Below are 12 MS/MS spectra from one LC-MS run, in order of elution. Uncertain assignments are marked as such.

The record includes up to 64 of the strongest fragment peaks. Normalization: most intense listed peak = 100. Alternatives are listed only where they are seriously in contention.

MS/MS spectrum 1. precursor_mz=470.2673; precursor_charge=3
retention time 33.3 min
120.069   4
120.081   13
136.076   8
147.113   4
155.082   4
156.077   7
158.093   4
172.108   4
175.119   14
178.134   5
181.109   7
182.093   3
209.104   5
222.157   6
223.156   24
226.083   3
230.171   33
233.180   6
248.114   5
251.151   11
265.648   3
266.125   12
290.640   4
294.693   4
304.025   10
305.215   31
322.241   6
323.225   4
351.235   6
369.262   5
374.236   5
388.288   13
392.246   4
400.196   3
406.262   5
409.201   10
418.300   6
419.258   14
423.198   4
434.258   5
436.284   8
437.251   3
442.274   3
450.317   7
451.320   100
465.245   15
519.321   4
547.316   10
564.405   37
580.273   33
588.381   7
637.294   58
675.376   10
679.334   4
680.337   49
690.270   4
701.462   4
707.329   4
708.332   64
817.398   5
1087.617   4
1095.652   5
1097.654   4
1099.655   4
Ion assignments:
m/z 451.32: y1 +K(+304.21)
m/z 564.41: y2 +I
m/z 701.46: y3 +H
m/z 351.24: y3++
m/z 465.25: b1 +(+304.21)-C(+57.02)
m/z 580.27: b2 +D
m/z 637.29: b3 +G
m/z 708.33: b4 +A
m/z 423.20: b5++ +H
m/z 437.25: a1
m/z 680.34: a4
m/z 181.11: internal AH-CO
m/z 209.10: internal AH
m/z 223.16: internal HI-CO
m/z 251.15: internal HI
m/z 266.13: internal GAH
m/z 305.22: tag ion
Candidate: (+304.21)-C(+57.02)DGAHIK(+304.21) [confident, 99%]

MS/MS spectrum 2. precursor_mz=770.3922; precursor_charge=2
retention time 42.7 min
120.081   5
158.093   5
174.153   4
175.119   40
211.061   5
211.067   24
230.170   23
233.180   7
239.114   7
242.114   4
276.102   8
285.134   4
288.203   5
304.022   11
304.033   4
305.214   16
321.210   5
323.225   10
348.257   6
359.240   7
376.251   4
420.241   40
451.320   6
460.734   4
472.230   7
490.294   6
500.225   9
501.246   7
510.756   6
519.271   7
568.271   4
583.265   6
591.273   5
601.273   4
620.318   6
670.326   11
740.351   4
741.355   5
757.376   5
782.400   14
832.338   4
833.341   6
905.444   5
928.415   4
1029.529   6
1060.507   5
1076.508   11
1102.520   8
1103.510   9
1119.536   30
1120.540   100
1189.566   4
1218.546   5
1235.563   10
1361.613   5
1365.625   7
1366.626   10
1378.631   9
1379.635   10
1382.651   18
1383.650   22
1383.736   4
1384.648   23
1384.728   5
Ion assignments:
m/z 175.12: y1 +R
m/z 288.20: y2 +L
m/z 359.24: y3 +A
m/z 519.27: y4 +C(+57.02)
m/z 620.32: y5 +T
m/z 757.38: y6 +H
m/z 1119.54: y10
m/z 420.24: b1 +(+304.21)-N(+0.98)
m/z 782.40: b5
m/z 510.76: b7++ +HT
m/z 158.09: y1-NH3
m/z 740.35: y6-NH3
m/z 120.08: immonium F
m/z 305.21: tag ion
m/z 741.36: y6-NH3 iso1
m/z 1120.54: y10 iso1
Candidate: (+304.21)-N(+0.98)GGTFHTC(+57.02)ALR as its M+1 isotope [probable, 90%]

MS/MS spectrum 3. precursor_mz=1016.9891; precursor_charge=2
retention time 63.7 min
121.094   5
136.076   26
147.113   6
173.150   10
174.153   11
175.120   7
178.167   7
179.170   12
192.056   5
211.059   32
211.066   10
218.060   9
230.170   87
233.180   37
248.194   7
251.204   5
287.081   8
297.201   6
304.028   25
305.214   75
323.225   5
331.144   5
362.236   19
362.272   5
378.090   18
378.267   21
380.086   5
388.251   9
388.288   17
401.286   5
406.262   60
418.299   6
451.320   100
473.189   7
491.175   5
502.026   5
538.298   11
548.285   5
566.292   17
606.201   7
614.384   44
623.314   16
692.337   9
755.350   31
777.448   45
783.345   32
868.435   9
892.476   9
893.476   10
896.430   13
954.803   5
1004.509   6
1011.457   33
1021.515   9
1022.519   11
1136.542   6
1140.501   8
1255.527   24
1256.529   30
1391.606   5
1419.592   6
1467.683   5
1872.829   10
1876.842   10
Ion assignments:
m/z 451.32: y1 +K(+304.21)
m/z 614.38: y2 +Y
m/z 777.45: y3 +Y
m/z 892.48: y4 +D
m/z 1021.52: y5 +E
m/z 1136.54: y6 +D
m/z 406.26: b1 +(+304.21)-T
m/z 566.29: b2 +C(+57.02)
m/z 623.31: b3 +G
m/z 783.35: b4 +C(+57.02)
m/z 896.43: b5 +L
m/z 1011.46: b6 +D
m/z 1140.50: b7 +E
m/z 1255.53: b8 +D
m/z 548.29: b2-H2O
m/z 378.27: a1
m/z 538.30: a2
m/z 755.35: a4
m/z 868.44: a5
m/z 218.06: internal C(+57.02)G
m/z 331.14: internal GC(+57.02)L
m/z 378.09: internal C(+57.02)GC(+57.02)
m/z 473.19: internal LDED
m/z 491.18: internal C(+57.02)GC(+57.02)L
m/z 136.08: immonium Y
m/z 305.21: tag ion
m/z 893.48: y4 iso1
m/z 1022.52: y5 iso1
m/z 1256.53: b8 iso1
Candidate: (+304.21)-TC(+57.02)GC(+57.02)LDEDYYK(+304.21) as its M+1 isotope [confident, 99%]

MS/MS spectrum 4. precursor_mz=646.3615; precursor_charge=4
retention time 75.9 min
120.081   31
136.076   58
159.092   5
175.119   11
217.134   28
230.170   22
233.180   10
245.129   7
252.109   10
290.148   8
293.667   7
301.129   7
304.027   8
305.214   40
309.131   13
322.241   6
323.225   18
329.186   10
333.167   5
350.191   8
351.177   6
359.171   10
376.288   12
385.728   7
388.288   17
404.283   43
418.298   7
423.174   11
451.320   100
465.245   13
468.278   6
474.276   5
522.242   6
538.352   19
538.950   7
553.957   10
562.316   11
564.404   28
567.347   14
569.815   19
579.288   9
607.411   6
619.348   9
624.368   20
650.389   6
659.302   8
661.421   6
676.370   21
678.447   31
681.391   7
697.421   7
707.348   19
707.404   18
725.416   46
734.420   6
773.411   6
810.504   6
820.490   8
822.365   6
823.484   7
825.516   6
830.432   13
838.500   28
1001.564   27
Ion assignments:
m/z 451.32: y1 +K(+304.21)
m/z 564.40: y2 +L
m/z 678.45: y3 +N
m/z 825.52: y4 +F
m/z 404.28: b1 +(+304.21)-V
m/z 567.35: b2 +Y
m/z 624.37: b3 +G
m/z 725.42: b4 +T
m/z 838.50: b5 +I
m/z 1001.56: b6 +Y
m/z 569.82: b7++ +H
m/z 619.35: b8++ +V
m/z 676.37: b9++ +N
m/z 773.41: b11++ +HG
m/z 830.43: b12++ +N
m/z 553.96: b12+++
m/z 661.42: y3-NH3
m/z 707.40: b4-H2O
m/z 820.49: b5-H2O
m/z 376.29: a1
m/z 697.42: a4
m/z 810.50: a5
m/z 217.13: internal PF-CO
m/z 245.13: internal PF
m/z 252.11: internal NH
m/z 301.13: internal YH
m/z 309.13: internal NHG
m/z 351.18: internal HVN
m/z 359.17: internal NPF
m/z 423.17: internal NHGN
m/z 120.08: immonium F
m/z 136.08: immonium Y
m/z 305.21: tag ion
Candidate: (+304.21)-VYGTIYHVNHGNPFNLK(+304.21) as its M+1 isotope [confident, 99%]

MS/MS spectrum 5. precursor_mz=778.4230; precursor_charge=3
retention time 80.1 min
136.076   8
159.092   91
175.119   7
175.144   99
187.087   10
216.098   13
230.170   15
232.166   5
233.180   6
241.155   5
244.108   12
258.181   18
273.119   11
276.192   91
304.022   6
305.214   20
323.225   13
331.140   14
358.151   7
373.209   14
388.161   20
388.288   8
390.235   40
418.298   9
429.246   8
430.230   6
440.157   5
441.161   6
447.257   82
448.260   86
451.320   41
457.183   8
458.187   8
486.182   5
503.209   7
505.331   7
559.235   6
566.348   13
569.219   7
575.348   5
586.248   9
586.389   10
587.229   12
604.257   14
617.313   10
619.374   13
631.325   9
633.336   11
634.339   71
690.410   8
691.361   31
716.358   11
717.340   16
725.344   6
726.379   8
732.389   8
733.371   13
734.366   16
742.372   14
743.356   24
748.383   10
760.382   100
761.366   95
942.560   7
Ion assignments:
m/z 451.32: y1 +K(+304.21)
m/z 566.35: y2 +D
m/z 726.38: y3 +C(+57.02)
m/z 136.08: immonium Y
m/z 305.21: tag ion
Candidate: (+304.21)-YRDPLETLSQVC(+57.02)DK(+304.21) as its M+1 isotope [unlikely, 25%]

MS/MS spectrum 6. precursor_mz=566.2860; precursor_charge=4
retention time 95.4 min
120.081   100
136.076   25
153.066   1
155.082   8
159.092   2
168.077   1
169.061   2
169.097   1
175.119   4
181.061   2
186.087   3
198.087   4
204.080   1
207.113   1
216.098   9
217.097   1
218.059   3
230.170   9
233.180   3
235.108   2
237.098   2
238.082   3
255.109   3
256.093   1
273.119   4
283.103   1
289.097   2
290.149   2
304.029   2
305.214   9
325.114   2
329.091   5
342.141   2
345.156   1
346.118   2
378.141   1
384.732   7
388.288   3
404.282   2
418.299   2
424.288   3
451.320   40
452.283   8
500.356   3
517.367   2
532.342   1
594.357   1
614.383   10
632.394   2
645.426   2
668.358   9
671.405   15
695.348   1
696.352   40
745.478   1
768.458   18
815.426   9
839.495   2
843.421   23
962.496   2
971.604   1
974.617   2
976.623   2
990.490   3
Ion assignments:
m/z 451.32: y1 +K(+304.21)
m/z 614.38: y2 +Y
m/z 671.41: y3 +G
m/z 768.46: y4 +P
m/z 384.73: y4++
m/z 839.50: y5 +A
m/z 452.28: b1 +(+304.21)-F
m/z 696.35: b3 +DE
m/z 843.42: b4 +F
m/z 990.49: b5 +F
m/z 424.29: a1
m/z 668.36: a3
m/z 815.43: a4
m/z 962.50: a5
m/z 155.08: internal PG
m/z 169.10: internal AP
m/z 186.09: internal QG
m/z 198.09: internal SQ-H2O
m/z 207.11: internal FS-CO
m/z 216.10: internal SQ
m/z 217.10: internal FS-H2O
m/z 218.06: internal GC(+57.02)
m/z 235.11: internal FS
m/z 255.11: internal SQG-H2O
m/z 273.12: internal SQG
m/z 289.10: internal GC(+57.02)A
m/z 346.12: internal QGC(+57.02)
m/z 120.08: immonium F
m/z 136.08: immonium Y
m/z 305.21: tag ion
Candidate: (+304.21)-FDEFFSQGC(+57.02)APGYK(+304.21) as its M+1 isotope [confident, 99%]

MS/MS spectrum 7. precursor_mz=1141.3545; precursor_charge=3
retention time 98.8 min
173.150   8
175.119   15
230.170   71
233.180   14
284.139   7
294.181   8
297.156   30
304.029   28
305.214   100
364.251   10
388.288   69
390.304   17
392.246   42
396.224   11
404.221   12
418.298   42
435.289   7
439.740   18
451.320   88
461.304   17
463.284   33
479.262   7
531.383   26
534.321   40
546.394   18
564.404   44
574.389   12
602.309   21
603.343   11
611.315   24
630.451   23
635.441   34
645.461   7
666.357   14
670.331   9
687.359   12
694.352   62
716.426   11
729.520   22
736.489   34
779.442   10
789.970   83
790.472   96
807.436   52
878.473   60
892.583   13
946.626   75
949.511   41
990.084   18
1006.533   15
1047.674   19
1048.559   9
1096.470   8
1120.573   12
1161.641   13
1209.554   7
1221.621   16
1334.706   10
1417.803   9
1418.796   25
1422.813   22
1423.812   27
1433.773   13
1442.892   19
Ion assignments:
m/z 451.32: y1 +K(+304.21)
m/z 564.40: y2 +L
m/z 635.44: y3 +A
m/z 736.49: y4 +T
m/z 946.63: y6 +PL
m/z 1047.67: y7 +T
m/z 1442.89: y11
m/z 392.25: b1 +(+304.21)-S
m/z 463.28: b2 +A
m/z 534.32: b3 +A
m/z 694.35: b4 +C(+57.02)
m/z 807.44: b5 +L
m/z 878.47: b6 +A
m/z 949.51: b7 +A
m/z 1006.53: b8 +G
m/z 1120.57: b9 +N
m/z 1221.62: b10 +T
m/z 1334.71: b11 +L
m/z 1433.77: b12 +V
m/z 990.08: b14++ +LK(+304.21)
m/z 546.39: y2-H2O
m/z 364.25: a1
m/z 435.29: a2
m/z 666.36: a4
m/z 779.44: a5
m/z 297.16: internal PAQ
m/z 396.22: internal PAQV
m/z 645.46: internal VLK(+304.21)
m/z 305.21: tag ion
Candidate: (+304.21)-SAAC(+57.02)LAAGNTLVLK(+304.21)PAQVTPLTALK(+304.21) as its M+1 isotope [confident, 99%]

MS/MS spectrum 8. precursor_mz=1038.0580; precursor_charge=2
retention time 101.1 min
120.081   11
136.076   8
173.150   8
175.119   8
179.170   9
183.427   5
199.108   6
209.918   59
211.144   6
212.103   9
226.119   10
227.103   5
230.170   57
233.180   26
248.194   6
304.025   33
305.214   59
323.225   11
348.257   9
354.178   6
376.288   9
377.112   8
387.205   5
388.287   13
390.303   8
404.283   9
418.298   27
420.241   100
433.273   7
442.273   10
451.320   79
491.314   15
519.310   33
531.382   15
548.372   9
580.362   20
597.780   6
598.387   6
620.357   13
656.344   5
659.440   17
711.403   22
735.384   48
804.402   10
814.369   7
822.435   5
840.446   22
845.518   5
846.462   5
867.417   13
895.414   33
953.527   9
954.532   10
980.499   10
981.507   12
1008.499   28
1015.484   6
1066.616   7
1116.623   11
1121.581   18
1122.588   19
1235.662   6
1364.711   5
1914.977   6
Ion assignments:
m/z 451.32: y1 +K(+304.21)
m/z 580.36: y2 +E
m/z 711.40: y3 +M
m/z 840.45: y4 +E
m/z 953.53: y5 +I
m/z 1066.62: y6 +L
m/z 420.24: b1 +(+304.21)-D
m/z 519.31: b2 +V
m/z 620.36: b3 +T
m/z 735.38: b4 +D
m/z 895.41: b5 +C(+57.02)
m/z 1008.50: b6 +L
m/z 1121.58: b7 +L
m/z 822.44: y4-H2O
m/z 491.31: a2
m/z 867.42: a5
m/z 980.50: a6
m/z 377.11: internal TDC(+57.02)
m/z 387.21: internal C(+57.02)LL
m/z 305.21: tag ion
m/z 954.53: y5 iso1
m/z 981.51: a6 iso1
m/z 1122.59: b7 iso1
Candidate: (+304.21)-DVTDC(+57.02)LLIEMEK(+304.21) as its M+1 isotope [confident, 99%]

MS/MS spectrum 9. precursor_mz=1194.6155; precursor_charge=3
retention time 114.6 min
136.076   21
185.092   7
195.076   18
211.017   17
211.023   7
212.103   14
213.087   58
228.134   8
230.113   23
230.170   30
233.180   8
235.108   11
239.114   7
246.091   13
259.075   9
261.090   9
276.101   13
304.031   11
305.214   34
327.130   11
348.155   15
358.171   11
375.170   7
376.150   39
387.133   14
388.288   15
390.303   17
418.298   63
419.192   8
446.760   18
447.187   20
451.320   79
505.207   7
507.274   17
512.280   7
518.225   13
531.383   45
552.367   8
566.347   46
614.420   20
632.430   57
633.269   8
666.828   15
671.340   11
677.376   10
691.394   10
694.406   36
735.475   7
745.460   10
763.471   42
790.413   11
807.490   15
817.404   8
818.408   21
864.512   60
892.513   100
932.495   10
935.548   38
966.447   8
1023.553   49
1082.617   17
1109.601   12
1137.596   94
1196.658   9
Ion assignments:
m/z 451.32: y1 +K(+304.21)
m/z 566.35: y2 +D
m/z 694.41: y3 +Q
m/z 807.49: y4 +L
m/z 864.51: y5 +G
m/z 935.55: y6 +A
m/z 1082.62: y7 +F
m/z 1196.66: y8 +N
m/z 418.30: b1 +(+304.21)-L
m/z 531.38: b2 +L
m/z 632.43: b3 +T
m/z 763.47: b4 +M
m/z 892.51: b5 +E
m/z 1023.55: b6 +M
m/z 1137.60: b7 +N
m/z 677.38: y3-NH3
m/z 614.42: b3-H2O
m/z 745.46: b4-H2O
m/z 390.30: a1
m/z 735.48: a4
m/z 1109.60: a7
m/z 185.09: internal PD-CO
m/z 212.10: internal NP
m/z 213.09: internal PD
m/z 228.13: internal LN
m/z 230.11: internal TQ
m/z 235.11: internal YA
m/z 246.09: internal MN
m/z 261.09: internal ME
m/z 276.10: internal QM(+15.99)
m/z 327.13: internal NPD
m/z 358.17: internal TQQ
m/z 375.17: internal M(+15.99)LN
m/z 376.15: internal PDY
m/z 447.19: internal PDYA
m/z 505.21: internal TQQM(+15.99)
m/z 518.23: internal PDYAA
m/z 136.08: immonium Y
m/z 305.21: tag ion
Candidate: (+304.21)-LLTMEMNPDYAAITQQM(+15.99)LNFAGLQDK(+304.21) as its M+1 isotope [probable, 90%]

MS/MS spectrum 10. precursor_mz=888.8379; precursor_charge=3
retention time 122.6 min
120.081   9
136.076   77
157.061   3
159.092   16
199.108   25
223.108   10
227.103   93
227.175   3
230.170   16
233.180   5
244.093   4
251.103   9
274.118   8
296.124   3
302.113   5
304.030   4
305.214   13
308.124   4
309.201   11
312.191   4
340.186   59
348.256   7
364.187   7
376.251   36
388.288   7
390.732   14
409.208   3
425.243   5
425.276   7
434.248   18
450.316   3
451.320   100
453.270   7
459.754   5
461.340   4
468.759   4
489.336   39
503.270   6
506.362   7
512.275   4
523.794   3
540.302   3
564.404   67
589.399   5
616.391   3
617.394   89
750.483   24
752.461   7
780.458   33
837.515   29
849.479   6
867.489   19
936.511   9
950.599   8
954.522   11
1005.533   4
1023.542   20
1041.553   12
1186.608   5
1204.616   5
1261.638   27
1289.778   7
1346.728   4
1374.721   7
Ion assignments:
m/z 451.32: y1 +K(+304.21)
m/z 564.40: y2 +L
m/z 750.48: y3 +W
m/z 837.52: y4 +S
m/z 950.60: y5 +L
m/z 1289.78: y8 +PEL
m/z 376.25: b1 +(+304.21)-A
m/z 489.34: b2 +L
m/z 617.39: b3 +Q
m/z 780.46: b4 +Y
m/z 867.49: b5 +S
m/z 954.52: b6 +S
m/z 1041.55: b7 +S
m/z 1204.62: b8 +Y
m/z 1261.64: b9 +G
m/z 1374.72: b10 +I
m/z 849.48: b5-H2O
m/z 936.51: b6-H2O
m/z 1023.54: b7-H2O
m/z 1186.61: b8-H2O
m/z 348.26: a1
m/z 461.34: a2
m/z 589.40: a3
m/z 752.46: a4
m/z 1346.73: a10
m/z 199.11: internal PE-CO
m/z 223.11: internal YS-CO
m/z 227.10: internal PE
m/z 227.18: internal LL
m/z 251.10: internal YS
m/z 274.12: internal SW
m/z 308.12: internal SYG
m/z 340.19: internal IPE
m/z 453.27: internal IPEL
m/z 540.30: internal PELLS
m/z 136.08: immonium Y
m/z 159.09: immonium W
m/z 305.21: tag ion
Candidate: (+304.21)-ALQYSSSYGIPELLSWLK(+304.21) as its M+1 isotope [confident, 99%]

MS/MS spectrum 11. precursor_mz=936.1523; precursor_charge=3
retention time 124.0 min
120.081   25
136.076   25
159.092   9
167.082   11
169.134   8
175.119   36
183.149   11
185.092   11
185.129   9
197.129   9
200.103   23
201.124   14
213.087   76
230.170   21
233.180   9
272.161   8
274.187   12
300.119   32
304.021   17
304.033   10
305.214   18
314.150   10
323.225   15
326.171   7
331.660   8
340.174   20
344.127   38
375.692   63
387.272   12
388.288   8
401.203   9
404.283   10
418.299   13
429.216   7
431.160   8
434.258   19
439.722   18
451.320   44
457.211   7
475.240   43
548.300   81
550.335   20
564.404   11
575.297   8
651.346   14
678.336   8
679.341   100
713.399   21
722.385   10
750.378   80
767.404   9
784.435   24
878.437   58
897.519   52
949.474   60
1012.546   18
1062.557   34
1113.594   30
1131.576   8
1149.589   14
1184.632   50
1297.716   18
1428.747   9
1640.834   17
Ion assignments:
m/z 175.12: y1 +R
m/z 274.19: y2 +V
m/z 387.27: y3 +L
m/z 550.34: y4 +Y
m/z 713.40: y5 +Y
m/z 784.44: y6 +A
m/z 897.52: y7 +L
m/z 1012.55: y8 +D
m/z 1113.59: y9 +T
m/z 1184.63: y10 +A
m/z 1297.72: y11 +L
m/z 434.26: b1 +(+304.21)-E
m/z 548.30: b2 +N
m/z 679.34: b3 +M
m/z 750.38: b4 +A
m/z 878.44: b5 +Q
m/z 949.47: b6 +A
m/z 1062.56: b7 +L
m/z 1149.59: b8 +S
m/z 767.40: y6-NH3
m/z 1131.58: b8-H2O
m/z 651.35: a3
m/z 722.39: a4
m/z 167.08: internal SP-H2O
m/z 185.09: internal SP
m/z 185.13: internal AL
m/z 200.10: internal AQ
m/z 201.12: internal LS
m/z 213.09: internal PD
m/z 272.16: internal ALS
m/z 300.12: internal SPD
m/z 401.20: internal LATD
m/z 136.08: immonium Y
m/z 305.21: tag ion
Candidate: (+304.21)-ENMAQALSPDM(+15.99)LATDLAYYLVR as its M+1 isotope [probable, 90%]

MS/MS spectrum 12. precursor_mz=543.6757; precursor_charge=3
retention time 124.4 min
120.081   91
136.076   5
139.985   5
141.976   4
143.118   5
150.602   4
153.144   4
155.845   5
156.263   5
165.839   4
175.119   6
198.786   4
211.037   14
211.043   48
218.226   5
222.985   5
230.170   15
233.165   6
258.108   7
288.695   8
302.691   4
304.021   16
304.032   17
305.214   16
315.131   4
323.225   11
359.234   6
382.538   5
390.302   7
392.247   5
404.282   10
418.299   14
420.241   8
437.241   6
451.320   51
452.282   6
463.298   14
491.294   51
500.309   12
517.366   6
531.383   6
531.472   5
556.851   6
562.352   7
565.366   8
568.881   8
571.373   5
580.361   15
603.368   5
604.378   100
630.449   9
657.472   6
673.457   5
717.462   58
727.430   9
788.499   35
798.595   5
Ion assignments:
m/z 451.32: y1 +K(+304.21)
m/z 580.36: y2 +E
m/z 727.43: y3 +F
m/z 491.29: b1 +(+304.21)-W
m/z 604.38: b2 +L
m/z 717.46: b3 +L
m/z 788.50: b4 +A
m/z 562.35: y2-H2O
m/z 463.30: a1
m/z 120.08: immonium F
m/z 305.21: tag ion
Candidate: (+304.21)-WLLALFEK(+304.21) as its M+1 isotope [confident, 99%]

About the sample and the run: Organism: Rattus norvegicus. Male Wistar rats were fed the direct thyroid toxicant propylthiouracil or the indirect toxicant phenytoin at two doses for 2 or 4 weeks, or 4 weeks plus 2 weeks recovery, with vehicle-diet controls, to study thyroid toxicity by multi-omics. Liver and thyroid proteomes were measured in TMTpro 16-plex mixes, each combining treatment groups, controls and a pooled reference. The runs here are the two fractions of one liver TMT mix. Conditions of this sample: strain: Wistar (RjHan:WI), male; material: liver; fraction: 1. Proteins were digested with trypsin. Data were collected with HCD fragmentation on Q Exactive HF.